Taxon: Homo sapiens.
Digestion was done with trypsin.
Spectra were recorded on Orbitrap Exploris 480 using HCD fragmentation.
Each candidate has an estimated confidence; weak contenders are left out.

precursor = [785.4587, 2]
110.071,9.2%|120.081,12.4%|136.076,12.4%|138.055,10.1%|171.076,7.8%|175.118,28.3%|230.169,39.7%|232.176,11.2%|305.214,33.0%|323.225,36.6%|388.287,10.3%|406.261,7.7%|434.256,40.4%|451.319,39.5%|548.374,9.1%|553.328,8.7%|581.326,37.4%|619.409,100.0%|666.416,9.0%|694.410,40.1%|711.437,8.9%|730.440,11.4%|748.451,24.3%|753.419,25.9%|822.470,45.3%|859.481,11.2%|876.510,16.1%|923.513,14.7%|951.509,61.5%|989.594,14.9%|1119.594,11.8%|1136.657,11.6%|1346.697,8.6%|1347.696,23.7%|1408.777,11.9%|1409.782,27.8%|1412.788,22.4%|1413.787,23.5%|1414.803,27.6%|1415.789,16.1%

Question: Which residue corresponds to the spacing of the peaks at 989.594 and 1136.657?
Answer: The gap comes to 147.063. The residue that fits is phenylalanine (F), residue mass 147.068.

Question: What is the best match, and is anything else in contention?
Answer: [+304.2071]-EFIQEPAK[+304.2071] (99%)

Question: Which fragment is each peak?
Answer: 120.081 = F immonium | 305.214 = intact tag | 406.261 = a1 | 434.256 = b1 | 451.319 = y1 | 553.328 = a2 | 581.326 = b2 | 619.409 = y3 | 666.416 = a3 | 694.410 = b3 | 730.440 = y4-H2O | 748.451 = y4 | 822.470 = b4 | 859.481 = y5-NH3 | 876.510 = y5 | 923.513 = a5 | 951.509 = b5 | 989.594 = y6 | 1119.594 = b7 | 1136.657 = y7

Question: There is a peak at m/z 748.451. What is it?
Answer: The peak at m/z 748.451 is y4: the last 4 residues (EPAK), charge 1+.